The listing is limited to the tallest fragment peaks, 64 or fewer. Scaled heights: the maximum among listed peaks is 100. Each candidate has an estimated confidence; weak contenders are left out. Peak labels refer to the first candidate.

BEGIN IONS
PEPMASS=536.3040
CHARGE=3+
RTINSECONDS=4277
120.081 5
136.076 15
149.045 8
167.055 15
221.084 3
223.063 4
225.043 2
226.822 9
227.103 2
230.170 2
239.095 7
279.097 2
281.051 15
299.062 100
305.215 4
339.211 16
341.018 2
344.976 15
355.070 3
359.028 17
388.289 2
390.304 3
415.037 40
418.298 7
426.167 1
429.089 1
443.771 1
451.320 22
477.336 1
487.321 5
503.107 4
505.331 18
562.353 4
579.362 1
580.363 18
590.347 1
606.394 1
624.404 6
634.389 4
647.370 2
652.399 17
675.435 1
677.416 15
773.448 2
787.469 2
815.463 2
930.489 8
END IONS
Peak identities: y1 +K(tmtpro) = 451.320, y2 +E = 580.363, y3 +P = 677.416, y3++ = 339.211, b1 +(tmtpro)-L = 418.298, b2 +S = 505.331, b3 +F = 652.399, b4 +Y = 815.463, b5 +D = 930.489, y2-H2O = 562.353, b2-H2O = 487.321, b3-H2O = 634.389, a1 = 390.304, a2 = 477.336, a3 = 624.404, a4 = 787.469, internal FYD = 426.167, immonium F = 120.081, immonium Y = 136.076, intact tag = 305.215
Best candidate: (tmtpro)-LSFYDPEK(tmtpro) - 99%
Calculated monoisotopic mass: 1605.8900 Da | Matched intensity: 39% | Observed mass: 1605.890 Da | Order not shown by the fragments: none

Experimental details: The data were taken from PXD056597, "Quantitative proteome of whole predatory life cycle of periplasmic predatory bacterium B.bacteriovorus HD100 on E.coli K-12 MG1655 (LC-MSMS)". The sample was obtained from Bdellovibrio bacteriovorus HD100. The protease here was trypsin. Acquisition was done on Orbitrap Fusion Lumos.